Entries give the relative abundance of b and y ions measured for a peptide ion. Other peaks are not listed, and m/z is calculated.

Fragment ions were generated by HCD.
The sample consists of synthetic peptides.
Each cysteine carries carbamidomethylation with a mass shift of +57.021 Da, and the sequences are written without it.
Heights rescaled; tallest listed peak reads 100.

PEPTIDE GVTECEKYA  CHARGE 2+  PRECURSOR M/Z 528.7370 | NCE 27
157.097 39 b2
253.118 40 y2
258.145 18 b3
335.647 4 y5(2+)
381.213 16 y3
387.187 3 b4
400.168 5 y6(2+)
402.681 11 b7(2+)
450.692 60 y7(2+)
510.256 13 y4
547.218 7 b5
670.286 77 y5
676.261 11 b6
799.329 35 y6
804.356 34 b7
900.377 100 y7
967.419 14 b8

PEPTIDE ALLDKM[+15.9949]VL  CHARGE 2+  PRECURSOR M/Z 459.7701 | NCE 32
132.102 43 y1
185.128 100 b2
231.170 8 y2
298.213 6 b3
367.709 7 y6(2+)
378.206 30 y3
413.239 11 b4
506.301 30 y4
541.334 19 b5
621.328 58 y5
688.370 35 b6
734.412 69 y6
787.438 14 b7
847.496 3 y7

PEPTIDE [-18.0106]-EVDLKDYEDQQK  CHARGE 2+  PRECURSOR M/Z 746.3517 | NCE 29
147.113 25 y1
211.108 7 b2
275.171 17 y2
326.135 21 b3
403.230 21 y3
439.219 12 b4
518.257 26 y4
527.246 40 y8(2+)
545.240 2 b9(2+)
567.314 4 b5
583.788 57 y9(2+)
641.302 15 y10(2+)
647.299 20 y5
673.299 2 b11(2+)
682.341 41 b6
810.363 39 y6
845.404 13 b7
925.390 100 y7
974.447 16 b8
1053.485 38 y8
1089.474 25 b9
1166.569 3 y9
1217.532 6 b10
1281.596 2 y10
1345.591 5 b11

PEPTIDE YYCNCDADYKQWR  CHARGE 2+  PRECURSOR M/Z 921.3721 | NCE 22
175.119 11 y1
327.134 6 b2
361.198 8 y2
487.165 19 b3
489.257 27 y3
617.352 16 y4
678.294 5 y10(2+)
758.309 100 y11(2+)
780.415 49 y5
839.840 25 y12(2+)
876.265 6 b6
895.442 13 y6
966.479 27 y7
1081.506 18 y8
1241.537 6 y9
1355.580 15 y10
1515.610 7 y11

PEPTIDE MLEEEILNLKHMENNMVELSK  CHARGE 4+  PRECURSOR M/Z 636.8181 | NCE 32
147.113 48 y1
234.145 77 y2
245.132 100 b2
288.174 3 y5(2+)
347.229 53 y3
374.174 20 b3
476.271 73 y4
503.217 9 b4
575.340 79 y5
597.778 6 y10(2+)
600.643 5 y15(3+)
632.260 17 b5
638.338 14 y16(3+)
657.311 5 b16(3+)
666.308 38 y11(2+)
675.858 6 b11(2+)
681.352 17 y17(3+)
706.380 35 y6
724.366 18 y18(3+)
730.355 36 y12(2+)
733.348 6 b18(3+)
741.378 5 b12(2+)
745.344 8 b6
767.380 39 y19(3+)
786.897 23 y13(2+)
805.075 27 y20(3+)
820.423 14 y7
843.919 68 y14(2+)
858.428 5 b7
862.921 3 b14(2+)
900.461 89 y15(2+)
919.942 8 b15(2+)
934.466 24 y8
957.003 32 y16(2+)
1021.524 33 y17(2+)
1063.509 20 y9
1086.045 21 y18(2+)
1150.567 8 y19(2+)
1194.549 21 y10
1331.608 27 y11

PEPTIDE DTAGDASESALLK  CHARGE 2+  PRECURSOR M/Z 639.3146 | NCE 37
147.113 40 y1
217.082 100 b2
260.197 51 y2
288.119 23 b3
345.140 14 b4
373.281 43 y3
444.318 29 y4
460.167 9 b5
531.205 6 b6
531.350 43 y5
618.237 17 b7
660.393 23 y6
747.425 60 y7
818.462 40 y8
933.489 17 y9
990.510 49 y10
1061.547 23 y11

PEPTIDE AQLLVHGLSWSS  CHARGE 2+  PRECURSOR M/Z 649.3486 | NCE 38
106.050 21 y1
193.082 43 y2
200.103 100 b2
313.187 45 b3
379.161 3 y3
426.271 17 b4
525.340 7 b5
662.398 11 b6
719.420 15 b7
773.358 8 y7
832.504 10 b8
872.426 2 y8
919.536 11 b9
985.510 2 y9
1098.594 4 y10